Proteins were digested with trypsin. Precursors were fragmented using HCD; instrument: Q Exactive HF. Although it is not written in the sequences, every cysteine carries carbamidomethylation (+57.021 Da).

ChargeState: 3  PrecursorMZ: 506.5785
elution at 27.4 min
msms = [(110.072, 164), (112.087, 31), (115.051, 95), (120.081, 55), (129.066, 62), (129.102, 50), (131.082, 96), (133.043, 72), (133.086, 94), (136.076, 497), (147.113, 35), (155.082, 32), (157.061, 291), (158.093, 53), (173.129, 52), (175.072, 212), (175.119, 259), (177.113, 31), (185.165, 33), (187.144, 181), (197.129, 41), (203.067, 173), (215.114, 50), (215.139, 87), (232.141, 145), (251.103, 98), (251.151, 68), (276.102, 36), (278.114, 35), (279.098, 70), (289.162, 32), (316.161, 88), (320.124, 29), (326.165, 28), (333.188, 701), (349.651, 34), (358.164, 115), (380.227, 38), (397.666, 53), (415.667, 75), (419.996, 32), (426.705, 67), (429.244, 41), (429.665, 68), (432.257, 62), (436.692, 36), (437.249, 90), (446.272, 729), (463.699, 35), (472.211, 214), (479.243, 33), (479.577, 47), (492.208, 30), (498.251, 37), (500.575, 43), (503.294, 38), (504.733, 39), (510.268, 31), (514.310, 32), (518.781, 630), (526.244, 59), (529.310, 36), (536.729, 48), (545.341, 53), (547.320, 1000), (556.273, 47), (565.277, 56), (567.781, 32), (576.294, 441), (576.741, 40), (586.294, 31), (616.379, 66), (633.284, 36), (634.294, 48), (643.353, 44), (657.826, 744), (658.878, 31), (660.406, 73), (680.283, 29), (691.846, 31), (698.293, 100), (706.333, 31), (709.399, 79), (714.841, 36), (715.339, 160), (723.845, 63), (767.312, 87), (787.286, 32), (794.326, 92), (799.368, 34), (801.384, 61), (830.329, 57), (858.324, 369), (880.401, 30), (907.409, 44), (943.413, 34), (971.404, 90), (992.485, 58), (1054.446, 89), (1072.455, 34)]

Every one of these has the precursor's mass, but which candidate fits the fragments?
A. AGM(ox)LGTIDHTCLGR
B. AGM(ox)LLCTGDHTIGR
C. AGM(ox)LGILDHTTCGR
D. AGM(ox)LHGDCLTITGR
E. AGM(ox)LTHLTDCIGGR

Option D. Matched b and y ion counts: 6 for A, 9 for B, 6 for C, 19 for D and 7 for E.

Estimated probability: 0.99
Peak identities:
y1	175.119
y2	232.141
y3	333.188
y4	446.272
y5	547.320
y6	660.406
y9	992.485
y10 2+	565.277
y13 2+	723.845
b2	129.066
b3	276.102
b5	526.244
b7	698.293
b7 2+	349.651
b8	858.324
b8 2+	429.665
b9	971.404
b10	1072.455
b10 2+	536.729
y1-NH3	158.093
y2-NH3	215.114
y3-NH3	316.161
y4-NH3	429.244
y5-H2O	529.310
y10-H2O 2+	556.273
y13-CH4SO 2+	691.846
y13-H2O 2+	714.841
b7-CH4SO	634.294
b7-H2O	680.283
b8-CH4SO	794.326
b9-CH4SO	907.409
b10-H2O	1054.446
a5	498.251
a8	830.329
a9	943.413
p-H2O 3+	500.575
int LT-CO	187.144
int LT-H2O	197.129
int LT	215.139
int LH	251.151
immonium H	110.072
immonium R-NH3	112.087
immonium C(cam)	133.043